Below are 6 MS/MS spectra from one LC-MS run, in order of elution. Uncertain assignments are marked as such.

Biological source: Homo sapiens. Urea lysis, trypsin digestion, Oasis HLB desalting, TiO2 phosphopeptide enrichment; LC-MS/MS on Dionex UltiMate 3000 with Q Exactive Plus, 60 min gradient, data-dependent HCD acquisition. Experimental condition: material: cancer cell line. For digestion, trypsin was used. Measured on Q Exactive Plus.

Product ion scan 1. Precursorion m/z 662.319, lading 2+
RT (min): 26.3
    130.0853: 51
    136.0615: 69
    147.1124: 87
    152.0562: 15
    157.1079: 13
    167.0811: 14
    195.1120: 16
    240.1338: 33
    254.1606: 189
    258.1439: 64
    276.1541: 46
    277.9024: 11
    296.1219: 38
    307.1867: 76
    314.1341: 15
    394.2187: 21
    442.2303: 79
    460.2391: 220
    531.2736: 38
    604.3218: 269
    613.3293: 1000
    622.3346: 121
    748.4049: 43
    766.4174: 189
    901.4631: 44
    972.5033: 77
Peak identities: y1+ 147.1124, y2+ 276.1541, y4+ 460.2391, y5+ 531.2736, b2+ 254.1606, y1-NH3+ 130.0853, y2-H2O+ 258.1439, y4-H2O+ 442.2303, y9-H3PO4+ 901.4631, y10-H3PO4+ 972.5033, b3-H2O+ 307.1867, b4-H3PO4+ 394.2187, b8-H3PO4+ 766.4174, prec-H3PO4++ 613.3293, int PSE-H2O 296.1219, int PSE 314.1341
ID: RPAS(+79.97)LSTAPSEK, probability 0.60 or RPASLS(+79.97)TAPSEK, probability 0.25 or RPASLST(+79.97)APSEK, probability 0.15
The peaks do not settle the modification site.

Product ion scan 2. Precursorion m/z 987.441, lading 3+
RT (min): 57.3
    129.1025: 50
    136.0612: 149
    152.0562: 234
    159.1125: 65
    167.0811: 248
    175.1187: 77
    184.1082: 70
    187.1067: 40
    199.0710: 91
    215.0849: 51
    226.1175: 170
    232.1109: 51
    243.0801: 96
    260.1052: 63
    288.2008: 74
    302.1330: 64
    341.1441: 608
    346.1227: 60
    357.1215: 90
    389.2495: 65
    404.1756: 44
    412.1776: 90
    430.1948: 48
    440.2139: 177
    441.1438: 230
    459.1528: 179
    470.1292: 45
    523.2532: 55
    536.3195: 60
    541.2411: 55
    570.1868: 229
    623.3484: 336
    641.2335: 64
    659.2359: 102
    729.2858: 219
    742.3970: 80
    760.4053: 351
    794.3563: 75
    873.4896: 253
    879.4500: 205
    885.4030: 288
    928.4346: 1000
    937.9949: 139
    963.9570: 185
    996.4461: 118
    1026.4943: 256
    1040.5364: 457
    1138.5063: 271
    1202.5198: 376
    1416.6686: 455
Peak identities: y1+ 175.1187, y2+ 288.2008, y3+ 389.2495, y4+ 536.3195, y5+ 623.3484, y6+ 760.4053, y7+ 873.4896, y11+ 1416.6686, y15++ 928.4346, y16++ 963.9570, b2+ 260.1052, y6-H2O+ 742.3970, b2-NH3+ 243.0801, b3-H2O+ 357.1215, b4-NH3+ 459.1528, b6-NH3+ 659.2359, b7-H2O+ 729.2858, a2+ 232.1109, int PQ 226.1175, int TEA 302.1330, int PQD 341.1441, int DTE 346.1227, int PQDV 440.2139
ID: QMDTEAAASEAPQDVTY(+79.97)AQLHSFTLR, probability 0.65 or QMDTEAAASEAPQDVT(+79.97)YAQLHSFTLR, probability 0.25
The peaks do not settle the modification site.

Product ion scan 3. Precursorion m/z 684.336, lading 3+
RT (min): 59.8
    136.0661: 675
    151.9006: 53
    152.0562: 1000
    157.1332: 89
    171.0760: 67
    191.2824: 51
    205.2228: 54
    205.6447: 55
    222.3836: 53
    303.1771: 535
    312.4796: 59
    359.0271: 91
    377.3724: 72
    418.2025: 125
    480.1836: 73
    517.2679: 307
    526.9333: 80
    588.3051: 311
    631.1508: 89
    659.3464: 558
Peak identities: y3+ 303.1771, y4+ 418.2025, y5+ 517.2679, y6+ 588.3051, y7+ 659.3464, a2+ 157.1332
ID: LAS(+79.97)TLVHLGEYQAAVDGAR, probability 0.55 or LAST(+79.97)LVHLGEYQAAVDGAR, probability 0.25 or LASTLVHLGEY(+79.97)QAAVDGAR, probability 0.05
The peaks do not settle the modification site.

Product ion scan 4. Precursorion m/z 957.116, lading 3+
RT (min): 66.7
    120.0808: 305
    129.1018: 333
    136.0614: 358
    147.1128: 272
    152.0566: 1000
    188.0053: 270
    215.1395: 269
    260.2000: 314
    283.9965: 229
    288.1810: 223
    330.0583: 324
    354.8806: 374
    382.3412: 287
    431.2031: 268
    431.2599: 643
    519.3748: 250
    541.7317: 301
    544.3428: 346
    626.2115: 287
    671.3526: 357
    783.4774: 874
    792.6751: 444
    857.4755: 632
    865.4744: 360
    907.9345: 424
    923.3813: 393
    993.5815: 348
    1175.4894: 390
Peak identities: y1+ 147.1128, y2+ 260.2000, y4+ 431.2599, y5+ 544.3428, b2+ 215.1395, b6+ 671.3526, b10+ 1175.4894, y1-H2O+ 129.1018, y8-H3PO4+ 783.4774
ID: ITNDAREDEMEENLTQVGS(+79.97)ILGNLK, probability 0.90
Calculated monoisotopic mass: 2868.3212 Da; Bonds covered: 7 of 24

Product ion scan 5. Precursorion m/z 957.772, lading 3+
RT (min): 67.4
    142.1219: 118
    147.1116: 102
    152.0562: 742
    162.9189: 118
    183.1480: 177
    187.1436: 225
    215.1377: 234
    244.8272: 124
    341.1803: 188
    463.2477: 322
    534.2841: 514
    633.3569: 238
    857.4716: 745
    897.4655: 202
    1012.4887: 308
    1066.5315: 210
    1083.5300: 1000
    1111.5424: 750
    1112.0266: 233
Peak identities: y1+ 147.1116, y4+ 463.2477, y5+ 534.2841, y6+ 633.3569, y8+ 897.4655, y9+ 1012.4887, y10+ 1083.5300, b2+ 215.1377, y20-H3PO4++ 1111.5424, b4-H3PO4+ 341.1803, a2+ 187.1436
ID: LTGS(+79.97)LGC(+57.02)S(+79.97)IDRLQNIADTYVATQSK, probability 0.85 or LT(+79.97)GSLGC(+57.02)S(+79.97)IDRLQNIADTYVATQSK, probability 0.05
The peaks do not settle the modification site.
Calculated monoisotopic mass: 2870.2923 Da; Bonds covered: 8 of 24

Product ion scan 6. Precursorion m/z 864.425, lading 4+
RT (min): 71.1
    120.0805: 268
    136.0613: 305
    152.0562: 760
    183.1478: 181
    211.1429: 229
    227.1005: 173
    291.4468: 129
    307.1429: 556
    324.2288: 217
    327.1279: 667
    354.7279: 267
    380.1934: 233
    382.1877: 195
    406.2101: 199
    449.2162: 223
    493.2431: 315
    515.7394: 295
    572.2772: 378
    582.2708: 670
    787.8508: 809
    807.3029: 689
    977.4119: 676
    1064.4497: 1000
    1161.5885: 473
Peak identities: y2+ 307.1429, y3+ 406.2101, y4+ 493.2431, y6+ 807.3029, y8+ 977.4119, y9+ 1064.4497, y14++ 787.8508, b3+ 382.1877, b5+ 582.2708, b11+ 1161.5885, b10-H2O++ 515.7394, b11-H2O++ 572.2772, int LP-CO 183.1478, int LP 211.1429, int EP 227.1005, int LPL 324.2288, int PND 327.1279, int PGPQ 380.1934
ID: MHLAEPGPQSLPLLLGPEPNDLASGLY(+79.97)ASVC(+57.02)K, probability 0.90
Calculated monoisotopic mass: 3453.6714 Da; Bonds covered: 10 of 31